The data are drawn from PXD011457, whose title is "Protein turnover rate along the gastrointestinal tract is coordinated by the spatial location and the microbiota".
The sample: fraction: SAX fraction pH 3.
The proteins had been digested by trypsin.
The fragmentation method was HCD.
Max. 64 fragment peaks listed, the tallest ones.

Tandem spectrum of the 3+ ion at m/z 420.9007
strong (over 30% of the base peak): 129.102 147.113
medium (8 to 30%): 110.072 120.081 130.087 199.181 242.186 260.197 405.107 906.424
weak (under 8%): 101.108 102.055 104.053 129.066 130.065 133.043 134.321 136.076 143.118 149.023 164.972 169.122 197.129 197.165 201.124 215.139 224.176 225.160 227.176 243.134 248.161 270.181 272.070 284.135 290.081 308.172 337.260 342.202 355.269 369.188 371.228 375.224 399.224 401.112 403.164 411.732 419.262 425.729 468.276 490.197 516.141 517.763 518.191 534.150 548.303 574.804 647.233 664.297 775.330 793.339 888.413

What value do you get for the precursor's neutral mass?
1259.680 Da [(m/z − 1.00728) × 3].

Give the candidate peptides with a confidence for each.
ILKLEC[+57.0215]EDIK
ID confidence: almost certain, 99%

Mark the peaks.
[(101.108, "immonium K"), (102.055, "immonium E"), (129.102, "y1-18"), (130.087, "y1-17"), (133.043, "immonium C(cam)"), (147.113, "y1"), (199.181, "a2"), (227.176, "b2"), (242.186, "y2-18"), (260.197, "y2"), (337.260, "b3-18"), (355.269, "b3"), (371.228, "int(KLE)"), (375.224, "y3"), (403.164, "int(LEC[+57.0215])"), (405.107, "int(C[+57.0215]ED)"), (517.763, "y8^2"), (518.191, "int(C[+57.0215]EDI)"), (534.150, "int(EC[+57.0215]ED)"), (664.297, "y5"), (775.330, "y6-18"), (793.339, "y6"), (888.413, "y7-18"), (906.424, "y7")]

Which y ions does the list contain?
y1, y2, y3, y5, y6, y7 and y8.